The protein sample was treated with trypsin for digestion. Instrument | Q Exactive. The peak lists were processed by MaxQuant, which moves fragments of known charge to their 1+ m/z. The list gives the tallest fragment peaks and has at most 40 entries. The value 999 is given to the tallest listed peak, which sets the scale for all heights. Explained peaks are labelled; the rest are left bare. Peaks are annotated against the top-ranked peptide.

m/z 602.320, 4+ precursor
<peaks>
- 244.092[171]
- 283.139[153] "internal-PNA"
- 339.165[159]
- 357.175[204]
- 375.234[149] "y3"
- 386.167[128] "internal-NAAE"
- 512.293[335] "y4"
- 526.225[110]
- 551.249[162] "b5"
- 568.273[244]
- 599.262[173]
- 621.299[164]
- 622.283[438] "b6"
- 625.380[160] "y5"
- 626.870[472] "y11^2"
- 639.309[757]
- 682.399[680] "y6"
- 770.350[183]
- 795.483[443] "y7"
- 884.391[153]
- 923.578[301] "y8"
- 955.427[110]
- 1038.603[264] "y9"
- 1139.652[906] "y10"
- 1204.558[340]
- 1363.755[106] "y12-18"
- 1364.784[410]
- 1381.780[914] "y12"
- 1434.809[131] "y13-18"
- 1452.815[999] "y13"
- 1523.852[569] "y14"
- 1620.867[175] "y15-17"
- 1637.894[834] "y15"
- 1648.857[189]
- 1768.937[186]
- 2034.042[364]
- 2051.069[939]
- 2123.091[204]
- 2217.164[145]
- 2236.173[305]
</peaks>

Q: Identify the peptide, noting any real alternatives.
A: [Gln->pyro-Glu]-QDLPNAM[Oxidation]NAAEITDKLGLHSLR - 0.90

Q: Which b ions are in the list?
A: b5 and b6.

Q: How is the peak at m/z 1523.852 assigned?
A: That's y14 at m/z 1523.852, in other words the last 14 residues (AAEITDKLGLHSLR), charge 1+.

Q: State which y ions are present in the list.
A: y3, y4, y5, y6, y7, y8, y9, y10, y11, y12, y13, y14 and y15.

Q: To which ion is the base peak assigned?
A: The m/z 1452.815 peak is y13, meaning the last 13 residues (AEITDKLGLHSLR), charge 1+.